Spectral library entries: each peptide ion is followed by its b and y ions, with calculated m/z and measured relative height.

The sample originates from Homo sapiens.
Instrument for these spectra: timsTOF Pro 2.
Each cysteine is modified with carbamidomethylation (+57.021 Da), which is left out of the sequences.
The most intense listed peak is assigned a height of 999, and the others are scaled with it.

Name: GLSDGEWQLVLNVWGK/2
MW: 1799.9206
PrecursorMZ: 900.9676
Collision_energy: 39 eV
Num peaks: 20
373.172 789 b_4
390.214 689 y_3
430.193 240 b_5
489.282 440 y_4
559.236 779 b_6
603.325 400 y_5
716.409 949 y_6
745.315 999 b_7
815.477 809 y_7
873.374 370 b_8
928.561 969 y_8
986.458 460 b_9
1056.620 250 y_9
1085.526 390 b_10
1198.610 539 b_11
1242.699 410 y_10
1312.653 360 b_12
1411.722 330 b_13
1428.763 380 y_12
1543.790 519 y_13

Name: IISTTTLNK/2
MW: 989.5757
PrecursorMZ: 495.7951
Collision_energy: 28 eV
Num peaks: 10
227.175 28 b_2
261.156 23 y_2
314.207 21 b_3
374.240 17 y_3
475.287 46 y_4
576.335 72 y_5
617.350 35 b_6
677.383 49 y_6
764.415 999 y_7
877.499 151 y_8

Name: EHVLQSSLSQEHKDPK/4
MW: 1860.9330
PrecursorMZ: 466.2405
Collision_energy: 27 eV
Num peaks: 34
240.134 72 b_4^2
267.109 41 b_2
304.164 49 b_5^2
347.680 171 b_6^2
359.193 115 y_3
366.177 129 b_3
377.198 70 y_6^2
391.196 48 b_7^2
441.227 84 y_7^2
447.738 89 b_8^2
479.261 93 b_4
484.743 959 y_8^2
491.254 32 b_9^2
541.285 999 y_9^2
555.283 62 b_10^2
584.801 277 y_10^2
607.320 108 b_5
619.804 49 b_11^2
624.346 35 y_5
628.318 80 y_11^2
688.334 147 b_12^2
692.347 53 y_12^2
694.352 484 b_6
752.381 47 b_13^2
753.389 116 y_6
781.384 331 b_7
798.423 36 y_14^2
858.421 47 b_15^2
894.468 64 b_8
968.480 535 y_8
1081.564 133 y_9
1168.596 48 y_10
1238.601 10 b_11
1255.628 38 y_11

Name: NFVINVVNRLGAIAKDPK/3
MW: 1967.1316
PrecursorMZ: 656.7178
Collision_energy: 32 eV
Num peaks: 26
244.166 410 y_2
262.119 250 b_2
359.193 195 y_3
361.187 490 b_3
474.271 285 b_4
487.287 390 y_4
558.325 355 y_5
591.851 275 y_11^2
641.385 380 y_12^2
649.372 440 b_12^2
671.409 50 y_6
687.382 215 b_6
690.920 295 y_13^2
705.914 125 b_13^2
742.446 60 y_7
747.941 999 y_14^2
786.451 70 b_7
799.467 235 y_8
804.483 764 y_15^2
805.480 380 b_15^2
854.017 370 y_16^2
862.994 584 b_16^2
912.551 50 y_9
927.552 135 y_17^2
1297.738 215 b_12
1410.822 65 b_13